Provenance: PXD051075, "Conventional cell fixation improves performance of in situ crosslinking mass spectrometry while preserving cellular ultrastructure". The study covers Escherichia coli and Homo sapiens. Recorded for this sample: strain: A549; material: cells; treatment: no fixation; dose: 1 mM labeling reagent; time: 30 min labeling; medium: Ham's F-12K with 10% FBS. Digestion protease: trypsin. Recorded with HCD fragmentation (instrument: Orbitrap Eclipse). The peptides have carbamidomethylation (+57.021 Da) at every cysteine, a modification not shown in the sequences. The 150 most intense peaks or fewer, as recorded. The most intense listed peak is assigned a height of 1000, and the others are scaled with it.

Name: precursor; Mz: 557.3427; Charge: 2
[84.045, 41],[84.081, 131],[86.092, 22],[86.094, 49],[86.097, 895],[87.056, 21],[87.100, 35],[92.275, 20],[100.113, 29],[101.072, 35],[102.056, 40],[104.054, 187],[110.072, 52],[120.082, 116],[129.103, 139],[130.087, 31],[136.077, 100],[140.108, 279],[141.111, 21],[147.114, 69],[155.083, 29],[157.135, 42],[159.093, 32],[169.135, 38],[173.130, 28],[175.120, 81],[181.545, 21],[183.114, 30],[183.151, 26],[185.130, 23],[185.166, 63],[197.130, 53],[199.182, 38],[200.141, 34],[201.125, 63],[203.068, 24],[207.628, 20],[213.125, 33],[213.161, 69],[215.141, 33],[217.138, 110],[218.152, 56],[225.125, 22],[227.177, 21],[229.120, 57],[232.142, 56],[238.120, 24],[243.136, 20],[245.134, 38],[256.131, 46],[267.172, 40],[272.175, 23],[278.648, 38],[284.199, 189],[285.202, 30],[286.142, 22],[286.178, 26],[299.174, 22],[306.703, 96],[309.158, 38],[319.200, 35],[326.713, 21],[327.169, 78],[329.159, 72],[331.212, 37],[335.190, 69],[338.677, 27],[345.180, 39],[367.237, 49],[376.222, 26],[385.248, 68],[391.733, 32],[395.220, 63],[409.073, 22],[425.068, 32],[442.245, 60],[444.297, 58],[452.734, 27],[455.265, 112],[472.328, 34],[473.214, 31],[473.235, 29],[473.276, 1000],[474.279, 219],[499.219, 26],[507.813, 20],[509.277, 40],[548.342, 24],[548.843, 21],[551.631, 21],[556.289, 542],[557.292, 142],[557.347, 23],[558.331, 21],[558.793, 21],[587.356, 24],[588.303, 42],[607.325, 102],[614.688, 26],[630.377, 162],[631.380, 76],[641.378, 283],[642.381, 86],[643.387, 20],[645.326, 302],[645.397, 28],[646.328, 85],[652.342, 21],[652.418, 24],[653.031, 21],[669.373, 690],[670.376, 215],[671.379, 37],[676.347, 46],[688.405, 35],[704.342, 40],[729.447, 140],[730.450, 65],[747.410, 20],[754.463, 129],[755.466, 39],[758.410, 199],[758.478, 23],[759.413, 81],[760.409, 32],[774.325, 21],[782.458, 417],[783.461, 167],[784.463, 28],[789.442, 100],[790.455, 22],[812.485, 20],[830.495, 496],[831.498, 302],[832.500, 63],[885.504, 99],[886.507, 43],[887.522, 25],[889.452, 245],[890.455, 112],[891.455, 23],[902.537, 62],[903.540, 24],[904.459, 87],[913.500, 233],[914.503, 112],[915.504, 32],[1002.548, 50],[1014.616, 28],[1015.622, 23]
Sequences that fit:
  VK[Propionyl]TVWLVGR (confidence 90%)
Chemical formula: C53H88N14O12
Monoisotopic mass: 1112.6706 Da
Precursor error: +0.2 ppm
Bond coverage: 8 of 8
Organism: Homo sapiens
Observed mass: 1112.671 Da
Stretches of unproven order: none
Fragment annotation: 86.097 Imm-L/I, 87.100 Imm-L/I 13C, 159.093 Imm-W, 175.120 y1, 232.142 y2, 267.172 b2-NH3, 284.199 b2, 285.202 b2 13C, 331.212 y3, 367.237 b3-H2O, 385.248 b3, 444.297 y4, 507.813 y8^2, 548.342 precursor-H2O^2, 548.843 precursor-H2O^2 13C, 557.347 precursor^2, 630.377 y5, 631.380 y5 13C, 729.447 y6, 730.450 y6 13C, 812.485 y7-H2O, 830.495 y7, 831.498 y7 13C, 832.500 y7 13C2, 1014.616 y8, 1015.622 y8 13C